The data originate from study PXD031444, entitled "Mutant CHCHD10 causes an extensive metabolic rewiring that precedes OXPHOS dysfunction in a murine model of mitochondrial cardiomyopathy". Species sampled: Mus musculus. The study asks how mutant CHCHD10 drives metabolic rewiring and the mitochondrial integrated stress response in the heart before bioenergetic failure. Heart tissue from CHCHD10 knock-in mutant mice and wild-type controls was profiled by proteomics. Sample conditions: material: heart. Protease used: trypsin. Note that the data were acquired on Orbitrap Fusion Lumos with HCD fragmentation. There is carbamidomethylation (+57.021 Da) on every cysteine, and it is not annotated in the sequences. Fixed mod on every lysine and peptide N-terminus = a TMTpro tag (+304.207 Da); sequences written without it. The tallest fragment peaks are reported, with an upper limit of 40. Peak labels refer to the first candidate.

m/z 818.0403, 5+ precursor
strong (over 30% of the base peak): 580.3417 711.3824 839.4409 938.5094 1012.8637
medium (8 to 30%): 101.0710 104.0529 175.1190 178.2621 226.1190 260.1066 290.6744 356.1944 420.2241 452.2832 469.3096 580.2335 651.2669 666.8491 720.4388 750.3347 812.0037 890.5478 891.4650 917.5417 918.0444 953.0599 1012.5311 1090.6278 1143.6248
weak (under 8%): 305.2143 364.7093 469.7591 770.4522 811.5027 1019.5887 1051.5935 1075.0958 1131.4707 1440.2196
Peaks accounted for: immonium Q = 101.0710, immonium M = 104.0529, y(1) = 175.1190, internal PQ = 226.1190, internal QM = 260.1066, intact tag = 305.2143, b(1) = 452.2832, internal PQCGH = 580.2335, b(2) = 580.3417, internal PQCGHA = 651.2669, b(3) = 711.3824, y(6) = 720.4388, y(12)++ = 811.5027, y(12)++ isotope = 812.0037, b(4) = 839.4409, y(8) = 890.5478, y(14)++ = 917.5417, y(14)++ isotope = 918.0444, b(5) = 938.5094, y(15)++ = 953.0599, y(25)+++ = 1012.5311, y(25)+++ isotope = 1012.8637, y(9) = 1019.5887, b(6) = 1051.5935, y(17)++ = 1075.0958, y(10) = 1090.6278, y(18)++ = 1143.6248
Candidate: FQMQVLPQCGHAVHEDAPDKVAEAVATFLIR [0.99]
Mods: only the fixed ones; Elemental formula: C170[13C]14H291N45[15N]4O51S2; Calculated mass: 4085.1476 Da; Share of listed intensity explained: 80%; Bonds covered: 16 of 30; Species: Mus musculus